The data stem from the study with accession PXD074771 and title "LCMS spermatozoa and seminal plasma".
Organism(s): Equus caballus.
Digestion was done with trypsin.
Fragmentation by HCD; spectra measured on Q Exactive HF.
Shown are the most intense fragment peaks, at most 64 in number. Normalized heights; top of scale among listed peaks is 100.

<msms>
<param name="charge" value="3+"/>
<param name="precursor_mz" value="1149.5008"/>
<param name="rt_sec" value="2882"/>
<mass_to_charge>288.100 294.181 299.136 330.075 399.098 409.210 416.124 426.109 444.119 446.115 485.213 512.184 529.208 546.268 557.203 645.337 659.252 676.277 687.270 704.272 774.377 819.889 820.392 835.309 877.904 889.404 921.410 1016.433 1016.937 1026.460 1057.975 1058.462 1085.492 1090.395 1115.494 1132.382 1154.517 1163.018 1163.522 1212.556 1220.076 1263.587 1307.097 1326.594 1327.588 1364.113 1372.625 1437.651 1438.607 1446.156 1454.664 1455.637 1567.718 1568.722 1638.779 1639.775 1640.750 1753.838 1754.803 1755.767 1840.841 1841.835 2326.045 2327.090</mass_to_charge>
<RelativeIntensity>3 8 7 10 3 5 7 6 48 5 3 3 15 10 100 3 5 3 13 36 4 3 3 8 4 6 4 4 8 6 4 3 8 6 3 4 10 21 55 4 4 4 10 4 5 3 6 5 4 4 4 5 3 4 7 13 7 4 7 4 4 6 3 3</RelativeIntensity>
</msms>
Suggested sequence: C[Carbamidomethyl]GEN[Ammonia-loss]LFMSSIPNSWSDAIQNWHDEVHDFK - about even, 50%
Precursor neutral mass: 3445.481 Da
Labelled peaks: 294.181 is y_2, 299.136 is PNS internal, 409.210 is y_3, 416.124 is a_4, 426.109 is b_4-H2O, 444.119 is b_4, 485.213 is PNSW internal, 529.208 is a_5, 546.268 is y_4, 557.203 is b_5, 645.337 is y_5, 676.277 is a_6, 687.270 is PNSWSD internal, 704.272 is b_6, 774.377 is y_6, 819.889 is y_13++, 820.392 is y_13++ 13C, 835.309 is b_7, 889.404 is y_7, 1026.460 is y_8, 1154.517 is y_19-NH3++, 1163.018 is y_19++, 1163.522 is y_19++ 13C, 1212.556 is y_9, 1326.594 is y_10, 1327.588 is y_10 13C, 1454.664 is y_11, 1567.718 is y_12, 1568.722 is y_12 13C, 1638.779 is y_13, 1639.775 is y_13 13C, 1840.841 is y_15, 1841.835 is y_15 13C